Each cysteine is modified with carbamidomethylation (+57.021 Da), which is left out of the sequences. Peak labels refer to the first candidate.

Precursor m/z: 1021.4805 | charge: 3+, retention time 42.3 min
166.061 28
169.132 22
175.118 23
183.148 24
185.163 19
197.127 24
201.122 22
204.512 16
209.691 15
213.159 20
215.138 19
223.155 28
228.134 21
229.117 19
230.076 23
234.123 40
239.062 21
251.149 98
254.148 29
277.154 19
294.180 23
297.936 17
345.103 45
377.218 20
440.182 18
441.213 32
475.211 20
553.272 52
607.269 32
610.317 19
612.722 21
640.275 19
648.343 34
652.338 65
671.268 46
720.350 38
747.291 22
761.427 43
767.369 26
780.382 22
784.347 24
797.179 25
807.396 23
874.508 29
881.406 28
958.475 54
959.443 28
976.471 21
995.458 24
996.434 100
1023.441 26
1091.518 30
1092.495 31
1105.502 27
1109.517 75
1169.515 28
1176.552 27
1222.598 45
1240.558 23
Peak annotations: 294.180 is y(2) +FK; 441.213 is y(3) +M(ox); 671.268 is y(5) +DD; 784.347 is y(6) +L; 1169.515 is y(9) +EQQ; 1240.558 is y(10) +A; 1091.518 is y(19)(2+); 251.149 is b(2) +IH; 553.272 is b(5) +SSQ; 652.338 is b(6) +V; 767.369 is b(7) +N(deam); 881.406 is b(8) +N; 996.434 is b(9) +D; 1109.517 is b(10) +L; 1222.598 is b(11) +L; 277.154 is y(2)-NH3; 377.218 is y(3)-CH4SO; 607.269 is y(5)-CH4SO; 720.350 is y(6)-CH4SO; 976.471 is y(8)-CH4SO; 1023.441 is y(8)-NH3; 1176.552 is y(10)-CH4SO; 1092.495 is b(10)-NH3; 223.155 is a(2); 197.127 is int. TL-H2O; 201.122 is int. DL-CO; 215.138 is int. TL; 228.134 is int. QV; 229.117 is int. DL; 230.076 is int. N(deam)N; 345.103 is int. N(deam)ND
Peptide candidates:
#1 IHSSQVN(deam)NDLLGTLTNNAEQQLDDM(ox)FK (confidence 0.75)
#2 IHSSQVNN(deam)DLLGTLTNNAEQQLDDM(ox)FK (confidence 0.20)
The doubt is over which residue is modified.
Protein: 3,4-dihydroxy-2-butanone 4-phosphate synthase (ribB, A5FI32)
Position in protein: 258-284
Neutral mass: 3061.420 Da

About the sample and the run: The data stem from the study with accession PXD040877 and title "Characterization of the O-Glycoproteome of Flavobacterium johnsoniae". The sample was sourced from Flavobacterium johnsoniae UW101. The sample: strain: UW101; material: soluble fraction; extract: SDS-PAGE gel bands, trypsin digest. The proteins were cleaved with trypsin. The peptides were measured on Orbitrap Fusion Lumos.